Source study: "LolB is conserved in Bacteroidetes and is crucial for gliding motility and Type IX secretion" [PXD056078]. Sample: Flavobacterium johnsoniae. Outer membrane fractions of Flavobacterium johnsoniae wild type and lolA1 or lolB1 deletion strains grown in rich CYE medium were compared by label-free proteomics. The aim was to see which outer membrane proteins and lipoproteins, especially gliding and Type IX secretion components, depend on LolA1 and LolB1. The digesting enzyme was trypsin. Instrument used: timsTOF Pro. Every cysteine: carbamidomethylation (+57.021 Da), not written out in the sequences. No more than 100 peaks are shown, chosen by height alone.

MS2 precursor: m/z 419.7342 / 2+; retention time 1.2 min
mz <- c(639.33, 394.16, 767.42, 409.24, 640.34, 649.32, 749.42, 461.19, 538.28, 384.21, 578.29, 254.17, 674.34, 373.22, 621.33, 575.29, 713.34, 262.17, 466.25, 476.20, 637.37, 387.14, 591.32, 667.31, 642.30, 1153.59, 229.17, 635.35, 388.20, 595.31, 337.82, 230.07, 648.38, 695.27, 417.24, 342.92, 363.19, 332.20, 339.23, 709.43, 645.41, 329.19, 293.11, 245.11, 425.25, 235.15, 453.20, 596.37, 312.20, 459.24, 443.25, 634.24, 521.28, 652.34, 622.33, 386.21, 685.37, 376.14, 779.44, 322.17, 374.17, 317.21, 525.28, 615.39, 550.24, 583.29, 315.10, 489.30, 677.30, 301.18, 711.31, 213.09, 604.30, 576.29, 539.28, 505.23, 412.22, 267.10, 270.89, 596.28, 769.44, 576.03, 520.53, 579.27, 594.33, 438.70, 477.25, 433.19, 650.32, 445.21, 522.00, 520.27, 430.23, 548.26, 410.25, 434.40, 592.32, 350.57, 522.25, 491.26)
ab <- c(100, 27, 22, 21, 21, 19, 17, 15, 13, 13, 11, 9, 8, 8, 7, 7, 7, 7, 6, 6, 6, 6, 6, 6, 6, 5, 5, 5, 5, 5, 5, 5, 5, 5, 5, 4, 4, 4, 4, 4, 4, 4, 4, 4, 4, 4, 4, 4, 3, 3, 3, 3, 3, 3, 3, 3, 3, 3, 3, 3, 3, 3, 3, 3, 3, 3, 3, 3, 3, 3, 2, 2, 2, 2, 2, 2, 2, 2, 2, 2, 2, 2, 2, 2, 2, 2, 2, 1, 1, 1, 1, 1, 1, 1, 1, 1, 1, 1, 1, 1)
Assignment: AKTEYVK (high)
Modified residues: none
Formula: C38H63N9O12
Theoretical neutral mass: 837.4596 Da
Error: -6.9 ppm
Matched intensity: 40%
Cleavages seen: 4 of 6
Neutral mass: 837.454 Da
Stretches of unproven order: Y5-K7
Peak labels:
b3: 301.18
y6++: 384.21
y3: 409.24
y3 isotope: 410.25
b4-H2O: 412.22
b4: 430.23
y4-H2O: 520.27
int. KTEY: 522.25
y4: 538.28
y5-H2O: 621.33
y5-H2O isotope: 622.33
y5: 639.33
y5 isotope: 640.34
b6-H2O: 674.34
y6-H2O: 749.42
y6: 767.42